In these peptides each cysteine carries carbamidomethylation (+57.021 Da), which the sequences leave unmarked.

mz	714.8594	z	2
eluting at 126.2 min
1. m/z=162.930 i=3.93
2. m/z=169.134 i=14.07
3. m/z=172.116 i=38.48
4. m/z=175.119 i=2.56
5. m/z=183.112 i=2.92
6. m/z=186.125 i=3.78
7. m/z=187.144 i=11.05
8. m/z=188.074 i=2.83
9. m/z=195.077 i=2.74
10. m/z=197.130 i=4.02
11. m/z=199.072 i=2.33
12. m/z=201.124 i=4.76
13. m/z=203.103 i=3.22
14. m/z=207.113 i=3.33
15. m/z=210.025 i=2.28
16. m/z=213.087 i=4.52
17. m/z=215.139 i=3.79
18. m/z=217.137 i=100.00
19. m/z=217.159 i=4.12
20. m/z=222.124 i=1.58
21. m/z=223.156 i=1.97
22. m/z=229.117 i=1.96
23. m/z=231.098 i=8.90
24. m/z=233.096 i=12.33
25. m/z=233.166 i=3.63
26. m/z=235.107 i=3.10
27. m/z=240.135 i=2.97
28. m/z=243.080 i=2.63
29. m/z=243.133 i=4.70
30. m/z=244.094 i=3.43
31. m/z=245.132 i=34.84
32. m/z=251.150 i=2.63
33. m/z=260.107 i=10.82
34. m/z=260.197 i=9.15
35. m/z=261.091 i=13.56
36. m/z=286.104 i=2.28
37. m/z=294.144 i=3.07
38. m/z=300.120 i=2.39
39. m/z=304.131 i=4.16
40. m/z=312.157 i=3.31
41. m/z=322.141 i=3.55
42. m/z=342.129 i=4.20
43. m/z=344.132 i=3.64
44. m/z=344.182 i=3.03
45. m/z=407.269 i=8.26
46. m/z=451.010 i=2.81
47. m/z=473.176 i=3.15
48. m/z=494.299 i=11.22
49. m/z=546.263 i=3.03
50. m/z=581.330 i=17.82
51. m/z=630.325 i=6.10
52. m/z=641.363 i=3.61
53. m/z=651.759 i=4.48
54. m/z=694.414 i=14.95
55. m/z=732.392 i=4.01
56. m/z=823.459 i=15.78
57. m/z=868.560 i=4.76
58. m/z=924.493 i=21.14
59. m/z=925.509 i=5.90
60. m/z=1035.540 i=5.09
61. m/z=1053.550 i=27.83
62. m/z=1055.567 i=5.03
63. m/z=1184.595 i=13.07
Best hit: MLMETELSSFLK (secure)
Calculated monoisotopic mass: 1427.7040 Da; Matched intensity: 62%; Bond coverage: 8 of 11; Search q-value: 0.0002; Residues the ladder does not order: M1-L2, E4-T5, L11-K12
Labelled peaks:
- internal LS-H2O, 183.112
- internal LS, 201.124
- internal ET-CO, 203.103
- internal SF-CO, 207.113
- internal ET-H2O, 213.087
- internal EL-CO, 215.139
- a2, 217.137
- internal ET, 231.098
- internal ME-CO, 233.096
- internal SF, 235.107
- internal ME-H2O, 243.080
- internal EL, 243.133
- b2, 245.132
- y2, 260.197
- internal ME, 261.091
- internal SSF-H2O, 304.131
- internal SSF, 322.141
- internal TEL, 344.182
- y3, 407.269
- y4, 494.299
- y5, 581.330
- y6, 694.414
- y7, 823.459
- y9-H2O, 1035.540
- y9, 1053.550
- y10, 1184.595

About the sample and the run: The sample: organism: Carassius carassius. Protease: trypsin. These spectra were measured on Q Exactive.